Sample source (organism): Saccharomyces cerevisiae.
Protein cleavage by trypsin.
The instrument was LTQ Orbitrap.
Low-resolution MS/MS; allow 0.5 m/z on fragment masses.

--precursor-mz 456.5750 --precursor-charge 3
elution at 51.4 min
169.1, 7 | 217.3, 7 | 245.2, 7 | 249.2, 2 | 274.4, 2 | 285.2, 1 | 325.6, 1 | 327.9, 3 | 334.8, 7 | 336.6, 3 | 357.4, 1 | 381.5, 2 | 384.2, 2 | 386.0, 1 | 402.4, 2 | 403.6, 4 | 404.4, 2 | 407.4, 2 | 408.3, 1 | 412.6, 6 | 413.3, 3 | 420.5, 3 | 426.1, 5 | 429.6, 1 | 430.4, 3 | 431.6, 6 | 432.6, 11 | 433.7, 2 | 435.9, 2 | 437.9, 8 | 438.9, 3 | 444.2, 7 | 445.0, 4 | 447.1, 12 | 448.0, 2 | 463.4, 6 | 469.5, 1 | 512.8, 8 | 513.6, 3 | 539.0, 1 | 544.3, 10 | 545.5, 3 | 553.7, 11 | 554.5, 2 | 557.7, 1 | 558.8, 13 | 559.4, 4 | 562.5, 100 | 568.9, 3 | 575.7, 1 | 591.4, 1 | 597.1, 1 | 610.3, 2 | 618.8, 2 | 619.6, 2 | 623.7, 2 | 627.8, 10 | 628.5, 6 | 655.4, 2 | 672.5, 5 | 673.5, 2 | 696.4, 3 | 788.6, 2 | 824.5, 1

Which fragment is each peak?
430.4 y4, 544.3 y5, 463.4 y8^2+, 512.8 y9^2+, 562.5 y10^2+, 627.8 y11^2+, 245.2 b2, 217.3 a2, 553.7 y10-H2O^2+ or y10-NH3^2+, 545.5 y5 iso1

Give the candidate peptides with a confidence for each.
LMVVHDENGVVR
P(correct): 99%

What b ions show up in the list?
b2.

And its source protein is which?
Iron transporter SMF3 (SMF3, Q12078), residues 401 to 412.